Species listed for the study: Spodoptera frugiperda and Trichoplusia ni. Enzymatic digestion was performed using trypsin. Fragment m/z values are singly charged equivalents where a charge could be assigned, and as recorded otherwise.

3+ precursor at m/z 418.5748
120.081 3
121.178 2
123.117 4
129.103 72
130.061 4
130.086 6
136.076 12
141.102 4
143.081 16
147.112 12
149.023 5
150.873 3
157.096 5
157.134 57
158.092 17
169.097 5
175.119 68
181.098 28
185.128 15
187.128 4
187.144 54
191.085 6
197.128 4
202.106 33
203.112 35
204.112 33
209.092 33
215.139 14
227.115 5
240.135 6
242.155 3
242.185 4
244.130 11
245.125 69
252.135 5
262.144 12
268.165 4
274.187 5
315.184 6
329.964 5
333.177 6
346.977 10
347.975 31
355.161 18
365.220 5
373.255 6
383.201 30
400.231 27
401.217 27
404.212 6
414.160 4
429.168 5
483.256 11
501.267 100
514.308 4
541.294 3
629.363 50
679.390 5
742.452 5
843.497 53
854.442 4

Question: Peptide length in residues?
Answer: 12 residues in total.

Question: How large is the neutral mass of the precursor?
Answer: Mass (neutral) 1252.703 Da, computed as (m/z − 1.00728) × 3.

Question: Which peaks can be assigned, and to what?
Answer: 147.11 [y1]; 262.14 [y2]; 333.18 [y3]; 404.21 [y4]; 501.27 [y5]; 629.36 [y6]; 315.18 [y6^2+]; 742.45 [y7]; 843.50 [y8]; 514.31 [y10^2+]; 129.10 [y1-H2O]; 130.09 [y1-NH3]; 244.13 [y2-H2O]; 483.26 [y5-H2O]; 209.09 [b2-H2O]; 240.14 [internal PAA]; 355.16 [internal PAAD]

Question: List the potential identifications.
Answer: EPAITIKPAADK, very high, 99%

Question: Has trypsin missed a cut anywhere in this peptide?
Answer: Zero missed sites.